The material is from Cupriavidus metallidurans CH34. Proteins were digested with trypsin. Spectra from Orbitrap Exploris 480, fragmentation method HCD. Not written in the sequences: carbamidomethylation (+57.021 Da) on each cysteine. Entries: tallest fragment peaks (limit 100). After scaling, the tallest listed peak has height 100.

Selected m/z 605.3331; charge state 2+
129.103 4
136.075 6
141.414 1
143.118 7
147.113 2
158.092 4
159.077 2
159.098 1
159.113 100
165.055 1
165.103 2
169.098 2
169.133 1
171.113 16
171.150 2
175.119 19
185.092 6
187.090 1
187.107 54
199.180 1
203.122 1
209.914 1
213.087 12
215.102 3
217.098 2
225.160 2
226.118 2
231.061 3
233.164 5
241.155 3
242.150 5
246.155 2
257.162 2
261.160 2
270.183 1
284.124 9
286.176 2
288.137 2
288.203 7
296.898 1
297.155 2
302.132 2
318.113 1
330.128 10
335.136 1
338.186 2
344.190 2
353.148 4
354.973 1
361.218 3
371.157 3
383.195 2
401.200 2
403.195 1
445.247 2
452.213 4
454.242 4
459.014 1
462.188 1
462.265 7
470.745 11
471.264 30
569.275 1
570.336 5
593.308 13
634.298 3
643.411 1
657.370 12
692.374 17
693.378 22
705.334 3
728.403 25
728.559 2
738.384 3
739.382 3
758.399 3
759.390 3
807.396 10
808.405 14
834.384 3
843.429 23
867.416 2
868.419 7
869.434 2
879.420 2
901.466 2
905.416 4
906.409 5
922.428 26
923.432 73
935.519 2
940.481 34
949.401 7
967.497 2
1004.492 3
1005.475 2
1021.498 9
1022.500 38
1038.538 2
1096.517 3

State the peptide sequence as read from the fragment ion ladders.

Precursor m/z 605.3331, charge 2+, neutral mass 1208.652 Da.

y ladder as read from the C-terminus, with water plus a proton (19.018) as the base:
y1 175.119: +156.101 = R
y2 246.155: +71.036 = A
y4 471.264: +225.109 = a mass that would fit P + Q
y5 570.336: +99.072 = V
y6 657.370: +87.034 = S
y7 728.403: +71.033 = A
y8 843.429: +115.026 = D
y9 940.481: +97.052 = P
End of the y ladder to MH+: 269.18 = a mass that would fit L/I + R

Reading from the N-terminal end, the b series starts at a proton (1.007):
b2 171.113: +170.106 = a mass that would fit A + V, or G + L/I
b3 270.183: +99.070 = V

So far the sequence reads (170.106 Da)VPDASV(225.109 Da)AR, with masses in place of the unread parts.

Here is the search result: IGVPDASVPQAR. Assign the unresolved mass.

IG accounts for the 170.106 gap (calc. 170.106).
PQ accounts for the 225.109 gap (calc. 225.111).
Total: 1208.651 Da calculated, 1208.652 Da from the precursor.

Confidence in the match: 0.99
Ion assignments: 143.118 (a2); 158.092 (y1-NH3); 171.113 (b2); 175.119 (y1); 246.155 (y2); 270.183 (b3); 284.124 (internal PDA); 297.155 (internal PQA); 371.157 (internal PDAS); 383.195 (internal VPDA); 454.242 (y4-NH3); 470.745 (y9++); 471.264 (y4); 570.336 (y5); 657.370 (y6); 728.403 (y7); 843.429 (y8); 940.481 (y9)